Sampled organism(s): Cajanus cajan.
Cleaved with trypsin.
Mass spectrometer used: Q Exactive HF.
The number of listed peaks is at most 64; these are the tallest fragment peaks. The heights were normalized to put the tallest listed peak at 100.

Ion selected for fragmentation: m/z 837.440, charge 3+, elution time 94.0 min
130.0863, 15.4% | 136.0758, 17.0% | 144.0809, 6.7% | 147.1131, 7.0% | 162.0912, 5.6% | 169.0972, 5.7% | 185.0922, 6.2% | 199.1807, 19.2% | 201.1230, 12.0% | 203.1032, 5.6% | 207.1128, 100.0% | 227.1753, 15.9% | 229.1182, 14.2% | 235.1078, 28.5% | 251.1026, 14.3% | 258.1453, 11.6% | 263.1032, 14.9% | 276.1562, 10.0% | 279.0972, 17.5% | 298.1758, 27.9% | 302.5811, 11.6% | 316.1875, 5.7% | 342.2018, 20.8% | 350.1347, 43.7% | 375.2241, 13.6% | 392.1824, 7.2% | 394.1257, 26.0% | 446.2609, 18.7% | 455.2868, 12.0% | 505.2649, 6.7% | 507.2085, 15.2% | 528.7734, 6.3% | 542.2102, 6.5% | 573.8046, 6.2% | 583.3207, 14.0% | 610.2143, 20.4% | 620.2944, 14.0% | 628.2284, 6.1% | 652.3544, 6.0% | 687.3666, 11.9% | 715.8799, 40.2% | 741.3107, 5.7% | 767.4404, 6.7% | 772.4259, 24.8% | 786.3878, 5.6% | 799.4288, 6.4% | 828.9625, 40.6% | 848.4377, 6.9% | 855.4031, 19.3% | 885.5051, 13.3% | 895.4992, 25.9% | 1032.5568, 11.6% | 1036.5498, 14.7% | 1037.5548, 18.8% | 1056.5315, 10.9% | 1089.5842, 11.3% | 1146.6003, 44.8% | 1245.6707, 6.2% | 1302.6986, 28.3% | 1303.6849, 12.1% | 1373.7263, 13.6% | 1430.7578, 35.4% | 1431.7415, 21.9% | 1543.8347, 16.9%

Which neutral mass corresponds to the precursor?
2509.298 Da, where the mass equals 3 times (m/z − 1.00728).

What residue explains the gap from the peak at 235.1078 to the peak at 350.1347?
A gap of 115.0269 fits aspartate (D), residue mass 115.0269.

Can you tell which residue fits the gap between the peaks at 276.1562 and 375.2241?
The gap comes to 99.0679. The residue that fits is valine (V), residue mass 99.0684.

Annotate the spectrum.
- y1 +K, 147.1131
- y2 +E, 276.1562
- y3 +V, 375.2241
- y4 +A, 446.2609
- y5 +H, 583.3207
- y7 +AL, 767.4404
- y9 +GA, 895.4992
- y10 +H, 1032.5568
- y11 +G, 1089.5842
- y12 +G, 1146.6003
- y12²⁺, 573.8046
- y13 +V, 1245.6707
- y14 +G, 1302.6986
- y15 +A, 1373.7263
- y15²⁺, 687.3666
- y16 +G, 1430.7578
- y16²⁺, 715.8799
- y17 +I, 1543.8347
- y17²⁺, 772.4259
- y18²⁺ +I, 828.9625
- y19²⁺ +L, 885.5051
- b2 +SF, 235.1078
- b3 +D, 350.1347
- b5 +YD, 628.2284
- b6 +L, 741.3107
- y1-NH3, 130.0863
- y2-H2O, 258.1453
- b5-H2O, 610.2143
- a2, 207.1128
- int(LL-CO), 199.1807
- int(DL-CO), 201.1230
- int(LL), 227.1753
- int(DL), 229.1182
- int(DY-CO), 251.1026
- int(FD), 263.1032
- int(DY), 279.0972
- int(DLL), 342.2018
- int(YDL), 392.1824
- int(DYD), 394.1257
- int(DLLI), 455.2868
- int(YDLL), 505.2649
- int(DYDL), 507.2085
- imm. Y, 136.0758

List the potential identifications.
SFDYDLLIIGAGVGGHGAALHAVEK (prob. 0.99)

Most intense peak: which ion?
The ion observed at m/z 207.1128 is a2. It represents the first 2 residues (SF), charge 1+, minus CO.